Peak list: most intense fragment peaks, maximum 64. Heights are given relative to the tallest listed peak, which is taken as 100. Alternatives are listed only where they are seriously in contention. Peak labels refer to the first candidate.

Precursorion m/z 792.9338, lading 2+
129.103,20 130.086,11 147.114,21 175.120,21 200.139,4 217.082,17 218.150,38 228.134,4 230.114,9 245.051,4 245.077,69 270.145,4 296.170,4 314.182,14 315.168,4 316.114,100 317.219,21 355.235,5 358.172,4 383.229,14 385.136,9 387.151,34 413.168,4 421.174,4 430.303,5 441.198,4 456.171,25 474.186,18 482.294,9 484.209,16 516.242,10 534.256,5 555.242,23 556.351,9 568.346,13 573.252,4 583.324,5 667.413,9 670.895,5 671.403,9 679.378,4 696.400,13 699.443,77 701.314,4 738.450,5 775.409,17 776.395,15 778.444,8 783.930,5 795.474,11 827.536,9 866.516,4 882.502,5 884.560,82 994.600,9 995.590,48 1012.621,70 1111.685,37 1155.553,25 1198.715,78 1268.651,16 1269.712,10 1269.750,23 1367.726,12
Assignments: 147.114: y(1)+ +K; 218.150: y(2)+ +A; 317.219: y(3)+ +V; 430.303: y(4)+ +I; 699.443: y(7)+ +PTA; 827.536: y(8)+ +K; 884.560: y(9)+ +G; 1012.621: y(10)+ +Q; 1111.685: y(11)+ +V; 556.351: y(11)++; 1198.715: y(12)+ +S; 1269.750: y(13)+ +A; 670.895: y(14)++ +A; 245.077: b(2)+ +DE; 316.114: b(3)+ +A; 387.151: b(4)+ +A; 474.186: b(5)+ +S; 573.252: b(6)+ +V; 701.314: b(7)+ +Q; 1155.553: b(12)+; 1268.651: b(13)+ +I; 1367.726: b(14)+ +V; 129.103: y(1)-H2O+; 130.086: y(1)-NH3+; 200.139: y(2)-H2O+; 994.600: y(10)-H2O+; 995.590: y(10)-NH3+; 456.171: b(5)-H2O+; 555.242: b(6)-H2O+; 534.256: b(11)-NH3++; 217.082: a(2)+; 783.930: precursor-H2O++; 228.134: VQ internal; 230.114: AAS internal; 270.145: PTA internal; 314.182: QGK internal; 315.168: SVQ internal; 355.235: AIVA internal; 383.229: PTAI internal
Match: DEAASVQGKPTAIVAK
Confidence in the match: 99%
Modifications: none
Calculated mass: 1583.8519 Da
Precursor mass error: +0.7 ppm
Share of listed intensity explained: 82%
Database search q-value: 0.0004
Organism: Trichoplusia ni
Observed mass: 1583.853 Da
Peptide ends: one end was not made by the enzyme
Residues the ladder does not order: D1-E2, P10-A12

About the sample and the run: Organisms in this study: Spodoptera frugiperda and Trichoplusia ni. Experimental condition: strain: High Five; material: cells; extract: tryptic peptides, high pH reversed-phase prefractionated; method: MaxQuant Andromeda peak list, HCD FTMS. The protease used was trypsin. Charge deconvolution was applied to those fragments whose charge was readable.